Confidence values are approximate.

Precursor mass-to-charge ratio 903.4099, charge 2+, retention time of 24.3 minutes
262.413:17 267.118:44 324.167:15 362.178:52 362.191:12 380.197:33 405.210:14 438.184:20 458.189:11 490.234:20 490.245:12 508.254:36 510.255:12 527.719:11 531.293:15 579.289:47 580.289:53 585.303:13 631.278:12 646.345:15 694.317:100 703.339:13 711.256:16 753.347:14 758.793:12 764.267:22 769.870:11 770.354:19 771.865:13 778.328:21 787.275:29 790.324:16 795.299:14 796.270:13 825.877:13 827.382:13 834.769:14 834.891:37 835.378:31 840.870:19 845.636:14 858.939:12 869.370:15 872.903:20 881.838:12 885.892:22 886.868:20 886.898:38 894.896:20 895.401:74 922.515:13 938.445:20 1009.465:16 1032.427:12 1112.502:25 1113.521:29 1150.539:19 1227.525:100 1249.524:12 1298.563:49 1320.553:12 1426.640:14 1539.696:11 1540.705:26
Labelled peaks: {"y5": 646.345, "y7 +YE": 938.445, "y8 +C[+71.0371]": 1112.502, "y9 +N[+0.9840]": 1227.525, "y10 +A": 1298.563, "y11 +Q": 1426.640, "y12 +L": 1539.696, "y12^2": 770.354, "y13^2 +E": 834.891, "b3 +HEL": 380.197, "b4 +Q": 508.254, "b5 +A": 579.289, "b6 +N[+0.9840]": 694.317, "y13-H2O^2": 825.877, "b3-H2O": 362.178, "b4-H2O": 490.245, "precursor-NH3^2": 894.896}
Peptide call: HELQAN[+0.9840]C[+71.0371]YEEVKDR [99%]
Elemental formula: C75H116N22O28S
Error: +0.1 ppm
Bond coverage: 8 of 13
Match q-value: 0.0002
Source protein: Cofilin-1 (CFL1, P23528)
Protein positions: 133-146
Organism: Homo sapiens
Measured neutral mass: 1804.805 Da
Residues the ladder does not order: Y8-E9, E10-R14

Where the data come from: Species of origin: Homo sapiens. Sample conditions: material: cerebral cortex; clinical group: Alzheimer disease; extract: sarkosyl-insoluble fraction. The proteins had been digested by trypsin. Instrument: timsTOF Pro.